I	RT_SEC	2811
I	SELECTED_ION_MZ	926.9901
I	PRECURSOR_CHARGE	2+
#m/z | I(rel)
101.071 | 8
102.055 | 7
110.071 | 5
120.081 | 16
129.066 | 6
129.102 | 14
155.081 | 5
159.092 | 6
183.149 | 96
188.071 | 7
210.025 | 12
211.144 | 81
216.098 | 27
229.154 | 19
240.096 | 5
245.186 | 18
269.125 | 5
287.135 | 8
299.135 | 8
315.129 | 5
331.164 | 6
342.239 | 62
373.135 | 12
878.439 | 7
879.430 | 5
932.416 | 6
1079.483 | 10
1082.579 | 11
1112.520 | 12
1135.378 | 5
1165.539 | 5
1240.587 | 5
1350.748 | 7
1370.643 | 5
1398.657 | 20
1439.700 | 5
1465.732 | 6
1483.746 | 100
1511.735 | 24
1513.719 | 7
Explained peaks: 245.186 [y2 +LL] | 342.239 [y3 +P] | 216.098 [b2 +TN] | 287.135 [b3 +A] | 1112.520 [b10] | 1240.587 [b11 +Q] | 1398.657 [b13 +AS] | 1511.735 [b14 +L] | 269.125 [b3-H2O] | 1483.746 [a14] | 101.071 [imm(Q)]
Proposed peptides:
  TNAN(+0.98)TPDRLQQASLPLL | 0.95
Modifications: deamidation on N4 | Formula: C79H133N23O28 | Source protein: Chymotrypsinogen A (P00766) | Location: 147-163 | Measured neutral mass: 1851.966 Da | Order not fixed by the main ion series: T1-N2, N4-Q10, A12-S13

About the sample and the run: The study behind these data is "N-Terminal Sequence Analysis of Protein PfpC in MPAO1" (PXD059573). The specimen is from Pseudomonas aeruginosa PAO1. Sample conditions: strain: MPAO1; extract: in-gel protease digest. Proteolysis was carried out with chymotrypsin. Instrument = Q Exactive HF.